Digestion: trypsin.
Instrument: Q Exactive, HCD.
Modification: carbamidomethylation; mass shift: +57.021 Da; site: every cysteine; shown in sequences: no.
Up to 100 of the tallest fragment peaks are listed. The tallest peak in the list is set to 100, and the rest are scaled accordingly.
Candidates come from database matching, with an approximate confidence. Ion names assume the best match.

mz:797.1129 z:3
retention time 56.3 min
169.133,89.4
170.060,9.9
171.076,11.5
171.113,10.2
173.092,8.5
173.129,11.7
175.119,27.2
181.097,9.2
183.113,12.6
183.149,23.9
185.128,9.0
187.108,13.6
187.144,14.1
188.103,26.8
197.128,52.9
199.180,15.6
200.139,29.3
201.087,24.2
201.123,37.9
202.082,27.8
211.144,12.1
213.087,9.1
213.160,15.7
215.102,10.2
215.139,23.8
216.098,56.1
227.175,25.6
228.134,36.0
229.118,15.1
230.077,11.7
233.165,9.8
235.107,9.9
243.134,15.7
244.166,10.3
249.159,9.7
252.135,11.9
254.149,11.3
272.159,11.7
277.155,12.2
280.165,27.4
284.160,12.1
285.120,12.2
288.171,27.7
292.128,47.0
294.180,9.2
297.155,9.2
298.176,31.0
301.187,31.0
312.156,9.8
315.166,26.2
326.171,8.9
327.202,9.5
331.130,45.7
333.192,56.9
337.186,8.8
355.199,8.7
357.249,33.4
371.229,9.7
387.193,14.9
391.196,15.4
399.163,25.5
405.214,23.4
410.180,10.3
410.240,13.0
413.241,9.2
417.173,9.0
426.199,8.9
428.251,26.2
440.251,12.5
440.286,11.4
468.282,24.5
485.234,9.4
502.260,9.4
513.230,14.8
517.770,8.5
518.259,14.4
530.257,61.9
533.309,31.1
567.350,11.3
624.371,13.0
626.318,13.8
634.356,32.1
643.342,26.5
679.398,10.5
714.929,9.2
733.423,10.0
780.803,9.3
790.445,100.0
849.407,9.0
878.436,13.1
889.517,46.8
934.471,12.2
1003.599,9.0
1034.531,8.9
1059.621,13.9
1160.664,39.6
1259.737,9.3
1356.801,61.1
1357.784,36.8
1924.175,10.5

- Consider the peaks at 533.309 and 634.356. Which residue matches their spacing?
  Difference 101.047, in line with threonine (T) (residue mass 101.048).

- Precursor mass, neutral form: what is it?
  M = (m/z − 1.00728) × 3 = 2388.317 Da.

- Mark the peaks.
  333.19: y2 | 533.31: y4 | 634.36: y5 | 733.42: y6 | 790.45: y7 | 889.52: y8 | 1059.62: y10 | 1160.66: y11 | 1259.74: y12 | 1356.80: y13 | 216.10: b2 | 417.17: b4 | 530.26: b5 | 643.34: b6 | 934.47: b8 | 285.12: b3-H2O | 399.16: b4-H2O | 513.23: b5-NH3 | 626.32: b6-NH3 | 188.10: a2 | 502.26: a5 | 254.15: int TGL-H2O | 272.16: int TGL | 280.17: int PVT-H2O | 297.16: int SNI-H2O | 298.18: int PVT | 315.17: int SNI | 327.20: int GLVG | 355.20: int PVTG | 371.23: int VTGL | 391.20: int YQV | 405.21: int LYQ | 428.25: int SNIL | 468.28: int PVTGL | 567.35: int PVTGLV

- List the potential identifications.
  NTSNILYQVPVTGLVGVTSIWK
P(correct): 99%